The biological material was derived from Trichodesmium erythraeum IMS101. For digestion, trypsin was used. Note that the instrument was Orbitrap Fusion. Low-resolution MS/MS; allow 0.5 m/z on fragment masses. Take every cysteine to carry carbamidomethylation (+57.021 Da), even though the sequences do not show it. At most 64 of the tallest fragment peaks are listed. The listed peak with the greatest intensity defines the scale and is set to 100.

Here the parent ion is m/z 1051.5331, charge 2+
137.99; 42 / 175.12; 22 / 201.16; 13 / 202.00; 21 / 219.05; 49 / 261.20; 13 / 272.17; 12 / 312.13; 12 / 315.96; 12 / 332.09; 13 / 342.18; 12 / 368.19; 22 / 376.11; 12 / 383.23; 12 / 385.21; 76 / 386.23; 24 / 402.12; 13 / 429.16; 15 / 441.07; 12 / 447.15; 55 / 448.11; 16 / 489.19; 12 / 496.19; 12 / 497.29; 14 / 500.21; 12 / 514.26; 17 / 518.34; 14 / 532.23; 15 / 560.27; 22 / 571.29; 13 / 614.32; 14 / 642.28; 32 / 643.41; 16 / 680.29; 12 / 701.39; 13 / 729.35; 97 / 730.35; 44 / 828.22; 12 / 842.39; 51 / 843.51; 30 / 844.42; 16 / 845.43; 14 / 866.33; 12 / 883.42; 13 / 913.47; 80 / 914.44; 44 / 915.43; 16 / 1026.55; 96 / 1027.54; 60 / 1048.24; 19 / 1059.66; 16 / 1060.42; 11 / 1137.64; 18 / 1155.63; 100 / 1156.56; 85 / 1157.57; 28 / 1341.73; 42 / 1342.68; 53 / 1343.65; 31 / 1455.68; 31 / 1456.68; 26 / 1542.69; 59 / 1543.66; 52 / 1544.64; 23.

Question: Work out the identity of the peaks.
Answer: y1 (175.12) | b2-H2O (201.16) | b2-NH3 (202.00) | b2 (219.05) | b3 (332.09) | y3-NH3 (368.19) | y3 (385.21) | y3 M+1 (386.23) | b4-H2O (429.16) | b4 (447.15) | b4 M+1 (448.11) | y4-H2O (496.19) | y4-NH3 (497.29) | y4 (514.26) | a5 (532.23) | b5 (560.27) | y6 (642.28) | y6 M+1 (643.41) | y7 (729.35) | y7 M+1 (730.35) | y8 (842.39) | y8 M+1 (843.51) | y9 (913.47) | y9 M+1 (914.44) | y10 (1026.55) | y10 M+1 (1027.54) | y11-H2O (1137.64) | y11 (1155.63) | y11 M+1 (1156.56) | y12 (1341.73) | y13 (1455.68) | y13 M+1 (1456.68) | y14 (1542.69) | y14 M+1 (1543.66)

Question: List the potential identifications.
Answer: AM[+15.9949]LDLSNWELALSGAEPIR
Confidence in the match: confident, 99%
Also possible: n/a

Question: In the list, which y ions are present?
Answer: y1, y3, y4, y6, y7, y8, y9, y10, y11, y12, y13 and y14.

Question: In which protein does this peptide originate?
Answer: AMP-dependent synthetase and ligase (Tery_2109, Q113H9), residues 278 to 296.

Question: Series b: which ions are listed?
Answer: b2, b3, b4 and b5.

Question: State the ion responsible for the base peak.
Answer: The ion at m/z 1155.63 is y11, corresponding to the last 11 residues (ELALSGAEPIR), charge 1+.